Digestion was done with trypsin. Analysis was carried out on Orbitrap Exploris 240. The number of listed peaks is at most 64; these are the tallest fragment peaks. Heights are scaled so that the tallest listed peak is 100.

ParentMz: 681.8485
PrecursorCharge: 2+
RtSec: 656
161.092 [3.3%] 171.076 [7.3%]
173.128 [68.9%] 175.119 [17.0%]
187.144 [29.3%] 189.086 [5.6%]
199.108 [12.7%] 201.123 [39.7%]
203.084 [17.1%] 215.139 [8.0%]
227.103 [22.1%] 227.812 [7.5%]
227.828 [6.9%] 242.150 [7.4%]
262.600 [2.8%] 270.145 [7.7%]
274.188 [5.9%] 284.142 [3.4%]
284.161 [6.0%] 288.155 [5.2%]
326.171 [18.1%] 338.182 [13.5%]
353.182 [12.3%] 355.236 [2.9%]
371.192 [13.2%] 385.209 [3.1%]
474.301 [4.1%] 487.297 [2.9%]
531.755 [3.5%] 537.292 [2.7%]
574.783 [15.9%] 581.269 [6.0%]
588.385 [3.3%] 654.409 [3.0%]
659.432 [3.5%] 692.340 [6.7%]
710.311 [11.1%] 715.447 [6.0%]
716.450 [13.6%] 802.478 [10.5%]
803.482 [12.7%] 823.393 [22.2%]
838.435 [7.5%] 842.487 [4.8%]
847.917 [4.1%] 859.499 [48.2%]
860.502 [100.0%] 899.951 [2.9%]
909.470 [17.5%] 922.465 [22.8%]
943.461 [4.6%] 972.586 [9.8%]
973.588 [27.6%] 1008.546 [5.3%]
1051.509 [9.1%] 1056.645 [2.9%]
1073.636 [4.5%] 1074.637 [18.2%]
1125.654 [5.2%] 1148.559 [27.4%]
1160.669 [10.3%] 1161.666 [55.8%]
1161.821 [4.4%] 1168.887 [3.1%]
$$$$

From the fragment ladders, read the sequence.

The 2+ precursor ion, m/z 681.8485, has neutral mass 1361.682 Da.

y ladder (C-terminus first), start = water + proton (19.018):
y1 175.119: +156.101 = R
y2 338.182: +163.063 = Y
y4 581.269: +243.087 = a gap that could be D + Q, or E + N, or G + W
y5 710.311: +129.042 = E
y6 823.393: +113.082 = L/I
y7 922.465: +99.072 = V
y8 1051.509: +129.044 = E
y9 1148.559: +97.050 = P
End of the y ladder to MH+: 214.13 = a gap that could be L/I + T

So far the sequence reads [214.13]PEVLE[243.087]YR, with masses in place of the unread parts. I and L are not distinguished.

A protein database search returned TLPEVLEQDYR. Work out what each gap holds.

TL accounts for the 214.13 gap (calc. 214.132).
QD accounts for the 243.087 gap (calc. 243.086).
The whole peptide comes to 1361.683 Da, against 1361.682 measured.

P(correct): 99%
Assignments: y1 = 175.119, y2 = 338.182, y4 = 581.269, y5 = 710.311, y6 = 823.393, y7 = 922.465, y8 = 1051.509, y9 = 1148.559, y9^2 = 574.783, b2 = 215.139, a2 = 187.144, PEV internal = 326.171, LEQ-H2O internal = 353.182, LEQ internal = 371.192
Looks chimeric with: TVSTIGSGALSIVR (2+, m/z 680.89): b2 = 201.123, y2 = 274.188, b3 = 288.155, y4 = 474.301, y7 = 715.447, y8 = 802.478, y9 = 859.499, y10 = 972.586, y11 = 1073.636, y12 = 1160.669